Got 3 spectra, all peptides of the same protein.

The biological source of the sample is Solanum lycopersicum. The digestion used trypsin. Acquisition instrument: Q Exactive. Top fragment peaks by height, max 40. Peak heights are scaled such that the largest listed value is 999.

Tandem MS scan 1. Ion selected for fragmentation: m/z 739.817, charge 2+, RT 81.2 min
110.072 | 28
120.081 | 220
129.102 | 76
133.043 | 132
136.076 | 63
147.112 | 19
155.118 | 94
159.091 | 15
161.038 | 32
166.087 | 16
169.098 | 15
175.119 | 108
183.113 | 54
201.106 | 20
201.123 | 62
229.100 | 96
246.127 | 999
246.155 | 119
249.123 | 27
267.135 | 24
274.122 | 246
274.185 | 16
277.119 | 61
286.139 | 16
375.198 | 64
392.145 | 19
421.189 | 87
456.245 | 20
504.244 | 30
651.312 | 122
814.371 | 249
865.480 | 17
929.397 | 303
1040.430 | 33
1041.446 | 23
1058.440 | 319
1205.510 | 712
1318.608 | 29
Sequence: C[+57.0215]LFEDYFEEAR
Probability correct: 99%
Fragment matches: {"y1": 175.119, "y2": 246.155, "y3": 375.198, "y4": 504.244, "y5": 651.312, "y6": 814.371, "y7": 929.397, "y8": 1058.440, "y9": 1205.510, "b2": 274.122, "b3": 421.189, "y8-H2O": 1040.430, "a1": 133.043, "a2": 246.127, "int. FE-CO": 249.123, "int. FE": 277.119, "int. FED": 392.145, "immonium F": 120.081, "immonium Y": 136.076}

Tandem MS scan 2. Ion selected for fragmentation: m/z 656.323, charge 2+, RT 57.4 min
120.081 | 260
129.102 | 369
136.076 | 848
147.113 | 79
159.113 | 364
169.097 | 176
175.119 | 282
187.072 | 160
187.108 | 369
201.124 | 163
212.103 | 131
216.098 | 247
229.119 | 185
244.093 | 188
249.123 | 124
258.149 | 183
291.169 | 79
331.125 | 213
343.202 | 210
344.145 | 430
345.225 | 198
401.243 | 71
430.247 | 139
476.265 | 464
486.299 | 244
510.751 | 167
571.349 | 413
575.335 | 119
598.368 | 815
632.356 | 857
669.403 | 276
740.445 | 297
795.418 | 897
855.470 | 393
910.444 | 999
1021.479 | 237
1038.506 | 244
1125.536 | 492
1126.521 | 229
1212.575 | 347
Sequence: VSSQDYGVMGLR
Probability correct: 99%
Fragment matches: {"y1": 175.119, "y3": 345.225, "y4": 476.265, "y5": 575.335, "y6": 632.356, "y7": 795.418, "y8": 910.444, "y9": 1038.506, "y10": 1125.536, "y11": 1212.575, "b2": 187.108, "y9-NH3": 1021.479, "y9-H2O^2+": 510.751, "b2-H2O": 169.097, "a2": 159.113, "int. SQ": 216.098, "int. QD": 244.093, "int. SQD": 331.125, "immonium Y": 136.076}
Likely interfering peptide: LDDLDAAPAAIAR, 2+, precursor 656.35. Ions: b2 229.119, b3 344.145, y6 598.368, y7 669.403, y8 740.445, y9 855.470

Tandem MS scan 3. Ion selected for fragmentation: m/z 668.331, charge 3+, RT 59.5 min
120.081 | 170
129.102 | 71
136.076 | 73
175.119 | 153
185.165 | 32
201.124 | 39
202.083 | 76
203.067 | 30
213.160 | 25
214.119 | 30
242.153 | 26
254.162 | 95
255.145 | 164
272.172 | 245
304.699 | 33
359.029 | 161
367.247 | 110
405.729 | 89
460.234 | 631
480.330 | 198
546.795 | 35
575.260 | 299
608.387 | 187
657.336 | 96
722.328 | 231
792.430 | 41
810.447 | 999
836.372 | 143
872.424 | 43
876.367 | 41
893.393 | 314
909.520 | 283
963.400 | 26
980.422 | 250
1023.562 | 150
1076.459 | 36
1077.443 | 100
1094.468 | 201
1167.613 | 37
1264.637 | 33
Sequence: RPLLQSDVNSGNFDGMPR
Probability correct: 99%
Fragment matches: {"y1": 175.119, "y2": 272.172, "y4": 460.234, "y5": 575.260, "y6": 722.328, "y7": 836.372, "y8": 893.393, "y9": 980.422, "y10": 1094.468, "b2": 254.162, "b3": 367.247, "b4": 480.330, "b5": 608.387, "b5^2+": 304.699, "b7": 810.447, "b7^2+": 405.729, "b8": 909.520, "b9": 1023.562, "b11": 1167.613, "y2-NH3": 255.145, "y8-NH3": 876.367, "y9-NH3": 963.400, "y10-H2O": 1076.459, "y10-NH3": 1077.443, "b7-H2O": 792.430, "b10-H2O^2+": 546.795, "b12-NH3": 1264.637, "int. NS": 202.083, "int. SD": 203.067, "int. VN": 214.119, "int. LQ": 242.153, "immonium F": 120.081}

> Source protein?
Uncharacterized protein (A0A3Q7F104).

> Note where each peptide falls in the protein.
CLFEDYFEEAR (49-59), VSSQDYGVMGLR (182-193), RPLLQSDVNSGNFDGMPR (418-435).

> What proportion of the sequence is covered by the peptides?
Residues covered: 41; residues in the protein: 444; coverage: 9%.